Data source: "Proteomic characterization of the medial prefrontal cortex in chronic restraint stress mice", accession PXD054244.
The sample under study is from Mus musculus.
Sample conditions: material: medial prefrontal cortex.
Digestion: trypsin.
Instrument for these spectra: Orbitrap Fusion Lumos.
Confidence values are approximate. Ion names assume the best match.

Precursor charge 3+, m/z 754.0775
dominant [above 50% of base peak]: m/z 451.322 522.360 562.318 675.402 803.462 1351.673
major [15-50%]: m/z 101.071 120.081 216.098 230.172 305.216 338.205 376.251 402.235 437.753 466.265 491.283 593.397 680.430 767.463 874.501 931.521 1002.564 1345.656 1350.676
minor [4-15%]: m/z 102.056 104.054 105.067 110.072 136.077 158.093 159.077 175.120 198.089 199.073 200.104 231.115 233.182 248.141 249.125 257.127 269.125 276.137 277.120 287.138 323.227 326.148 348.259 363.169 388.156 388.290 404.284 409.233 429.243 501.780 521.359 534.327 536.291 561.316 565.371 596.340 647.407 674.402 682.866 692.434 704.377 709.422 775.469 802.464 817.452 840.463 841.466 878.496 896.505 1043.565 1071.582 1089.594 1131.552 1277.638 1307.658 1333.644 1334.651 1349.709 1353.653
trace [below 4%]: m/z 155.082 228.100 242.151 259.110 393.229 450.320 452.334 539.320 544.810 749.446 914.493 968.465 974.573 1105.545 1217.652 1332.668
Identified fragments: {"y1": 451.322, "y2": 522.360, "y3": 593.397, "y4": 680.430, "y5": 767.463, "y6": 896.505, "y7": 1043.565, "b1": 376.251, "b2": 491.283, "b3": 562.318, "b4": 675.402, "b5": 803.462, "b6": 874.501, "b7": 931.521, "b8": 1002.564, "b9": 1089.594, "b10": 1217.652, "y5-H2O": 749.446, "y6-H2O": 878.496, "b7-NH3": 914.493, "b9-H2O": 1071.582, "a1": 348.259, "a3": 534.327, "a4": 647.407, "a5": 775.469, "int. AS": 159.077, "int. SQ-H2O": 198.089, "int. QA": 200.104, "int. SQ": 216.098, "int. LQ": 242.151, "int. QF-CO": 248.141, "int. FE-CO": 249.125, "int. QAG": 257.127, "int. FE-H2O": 259.110, "int. ASQ-H2O": 269.125, "int. QF": 276.137, "int. FE": 277.120, "int. ASQ": 287.138, "int. SQF": 363.169, "immonium Q": 101.071, "immonium E": 102.056, "immonium F": 120.081, "cleaved tag": 305.216}
Putative peptide: (+304.21)-ADALQAGASQFESSAAK(+304.21)
Confidence in the match: firm, 99%
PTMs: a TMTpro tag on the N-terminus and a TMTpro tag on K17; Chemical formula: C85[13C]14H160N22[15N]4O33; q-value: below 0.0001; Protein: Vesicle-associated membrane protein 1 (Vamp1, Q62442); Protein positions: 69-85; Organism: Mus musculus; Observed mass: 2259.211 Da